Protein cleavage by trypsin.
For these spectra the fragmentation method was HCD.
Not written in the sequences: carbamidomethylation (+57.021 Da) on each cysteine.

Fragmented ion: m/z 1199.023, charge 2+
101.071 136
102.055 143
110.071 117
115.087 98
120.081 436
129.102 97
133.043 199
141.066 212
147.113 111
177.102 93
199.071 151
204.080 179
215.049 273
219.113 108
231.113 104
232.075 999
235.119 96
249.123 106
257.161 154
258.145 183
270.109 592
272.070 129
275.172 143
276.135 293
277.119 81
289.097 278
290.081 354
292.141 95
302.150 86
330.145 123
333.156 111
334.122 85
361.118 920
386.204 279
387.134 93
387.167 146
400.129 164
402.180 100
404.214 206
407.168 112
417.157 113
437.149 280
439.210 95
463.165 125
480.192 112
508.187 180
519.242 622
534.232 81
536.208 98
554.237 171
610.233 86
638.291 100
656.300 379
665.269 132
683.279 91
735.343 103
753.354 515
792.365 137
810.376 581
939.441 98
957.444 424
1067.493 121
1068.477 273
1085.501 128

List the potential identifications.
- ACEFAGFQCQIQFGPHN[Deamidated]EQK (99%)

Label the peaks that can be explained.
101.071 imm. Q, 102.055 imm. E, 110.071 imm. H, 120.081 imm. F, 129.102 y1-H2O, 133.043 imm. C(cam), 147.113 y1, 204.080 a2, 219.113 int. FA, 232.075 b2, 235.119 int. PH, 249.123 int. EF-CO, 257.161 y2-H2O, 258.145 y2-NH3, 272.070 int. CE-H2O, 275.172 y2, 276.135 int. FQ, 277.119 int. EF, 289.097 int. QC, 290.081 int. CE, 292.141 int. GPH, 302.150 int. FGP, 333.156 int. GFQ, 361.118 b3, 386.204 y3-H2O, 402.180 int. CQI, 404.214 y3, 407.168 int. GPHN[Deamidated], 417.157 int. QCQ, 437.149 int. CEF, 439.210 int. FGPH, 480.192 a4, 508.187 b4, 519.242 y4, 638.291 y5-H2O, 656.300 y5, 735.343 y6-H2O, 753.354 y6, 792.365 y7-H2O, 810.376 y7, 939.441 y8-H2O, 957.444 y8, 1067.493 y9-H2O, 1068.477 y9-NH3, 1085.501 y9

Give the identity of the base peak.
Peak m/z 232.075 -> b2: the first 2 residues (AC), charge 1+.

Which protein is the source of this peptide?
Talin-1 (TLN1, Q9Y490), residues 235 to 254.

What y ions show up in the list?
y1, y2, y3, y4, y5, y6, y7, y8 and y9.